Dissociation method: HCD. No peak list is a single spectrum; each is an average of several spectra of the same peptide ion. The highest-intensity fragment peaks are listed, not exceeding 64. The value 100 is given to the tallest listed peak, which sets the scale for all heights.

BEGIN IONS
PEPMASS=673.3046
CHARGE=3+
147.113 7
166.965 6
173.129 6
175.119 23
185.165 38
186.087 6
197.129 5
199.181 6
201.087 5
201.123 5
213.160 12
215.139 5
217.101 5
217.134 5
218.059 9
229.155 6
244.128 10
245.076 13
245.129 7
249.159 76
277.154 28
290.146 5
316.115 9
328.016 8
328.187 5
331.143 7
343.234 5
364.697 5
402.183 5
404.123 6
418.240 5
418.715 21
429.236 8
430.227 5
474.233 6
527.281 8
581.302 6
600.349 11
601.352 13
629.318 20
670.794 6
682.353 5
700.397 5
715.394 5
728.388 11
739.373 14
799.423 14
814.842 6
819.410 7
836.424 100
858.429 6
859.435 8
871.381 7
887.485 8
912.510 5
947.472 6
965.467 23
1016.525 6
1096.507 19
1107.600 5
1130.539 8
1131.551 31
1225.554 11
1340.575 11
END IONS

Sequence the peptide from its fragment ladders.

The precursor at m/z 673.3046 with charge 3+ has a neutral mass of 2016.892 Da.

For the y series, read from the C-terminus and start from water plus a proton (19.018):
y1 175.119: +156.101 = R
y2 290.146: +115.027 = D
y3 418.240: +128.094 = K
y4 581.302: +163.062 = Y
y5 682.353: +101.051 = T
y6 739.373: +57.020 = G
y7 836.424: +97.051 = P
y8 965.467: +129.043 = E
y9 1096.507: +131.040 = M
y10 1225.554: +129.047 = E
y11 1340.575: +115.021 = D
Remainder from the last y ion to MH+: 677.32 = an unread stretch

Sequence with mass gaps: [677.32 Da]DEMEPGTYKDR.

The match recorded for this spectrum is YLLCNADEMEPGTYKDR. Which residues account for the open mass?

677.32 Da is YLLCNA, whose residues add up to 677.321.
The peptide's calculated mass is 2016.892 Da.

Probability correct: 0.99
Assigned peaks:
y1 175.119
y2 290.146
y3 418.240
y4 581.302
y5 682.353
y6 739.373
y7 836.424
y7++ 418.715
y8 965.467
y9 1096.507
y10 1225.554
y11 1340.575
y11++ 670.794
y14++ 814.842
y15++ 871.381
b2 277.154
y8-H2O++ 474.233
a2 249.159
internal-NA 186.087
internal-LC 217.101
internal-CN 218.059
internal-KD 244.128
internal-DE 245.076
internal-ADE 316.115
internal-LCN 331.143
internal-LCNA 402.183
internal-CNAD 404.123